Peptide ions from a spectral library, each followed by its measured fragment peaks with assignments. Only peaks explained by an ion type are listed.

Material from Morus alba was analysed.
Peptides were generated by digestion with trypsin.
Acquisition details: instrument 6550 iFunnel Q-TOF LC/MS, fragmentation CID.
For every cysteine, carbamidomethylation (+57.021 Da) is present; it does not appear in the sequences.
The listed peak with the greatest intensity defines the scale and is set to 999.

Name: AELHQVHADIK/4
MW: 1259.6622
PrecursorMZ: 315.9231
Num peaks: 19
72.08 111 immonium V
74.06 403 y1 2+
84.04 105 immonium E-H2O
84.08 201 immonium K-NH3
86.10 657 immonium L/I
102.05 124 immonium E
147.11 605 y1
173.09 999 a2
223.63 157 y4 2+
226.12 214 b4 2+
260.20 544 y2
272.47 242 b7 3+
311.67 203 precursor-NH3 4+
354.20 805 y9 3+
397.21 395 y10 3+
405.73 262 y7 2+
446.26 133 y4
474.25 135 y8 2+
501.24 216 b9 2+
Probability correct: 0.98